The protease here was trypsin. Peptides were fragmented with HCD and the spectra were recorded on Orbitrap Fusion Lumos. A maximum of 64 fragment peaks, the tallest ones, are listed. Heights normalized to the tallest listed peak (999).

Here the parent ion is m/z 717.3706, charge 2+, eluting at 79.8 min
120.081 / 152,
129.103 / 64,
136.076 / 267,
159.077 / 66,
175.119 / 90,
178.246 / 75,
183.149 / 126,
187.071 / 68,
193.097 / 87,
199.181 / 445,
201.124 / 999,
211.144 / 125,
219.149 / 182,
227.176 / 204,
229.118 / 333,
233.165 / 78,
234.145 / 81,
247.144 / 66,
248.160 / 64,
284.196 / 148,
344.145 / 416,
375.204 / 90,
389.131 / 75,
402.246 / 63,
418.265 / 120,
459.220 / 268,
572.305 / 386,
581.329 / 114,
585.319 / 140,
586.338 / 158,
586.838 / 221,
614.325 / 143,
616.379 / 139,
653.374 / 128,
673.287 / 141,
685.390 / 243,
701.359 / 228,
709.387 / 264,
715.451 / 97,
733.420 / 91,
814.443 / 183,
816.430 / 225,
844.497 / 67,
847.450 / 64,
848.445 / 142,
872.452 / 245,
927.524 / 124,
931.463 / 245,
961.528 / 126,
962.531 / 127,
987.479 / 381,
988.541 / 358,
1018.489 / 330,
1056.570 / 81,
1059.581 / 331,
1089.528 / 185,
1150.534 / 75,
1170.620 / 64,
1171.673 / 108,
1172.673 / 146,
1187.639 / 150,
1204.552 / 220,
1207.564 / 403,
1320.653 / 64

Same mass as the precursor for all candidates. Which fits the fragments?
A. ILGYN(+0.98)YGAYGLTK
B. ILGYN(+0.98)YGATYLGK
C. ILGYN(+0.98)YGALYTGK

Which one? A, ILGYN(+0.98)YGAYGLTK.

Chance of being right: 99%
Explained peaks: {"129.10": "y1-18", "136.08": "imm(Y)", "199.18": "a2", "227.18": "b2", "248.16": "y2", "284.20": "b3", "418.27": "y4", "581.33": "y5", "709.39": "y7", "872.45": "y8", "987.48": "y9", "1150.53": "y10", "1207.56": "y11", "1320.65": "y12"}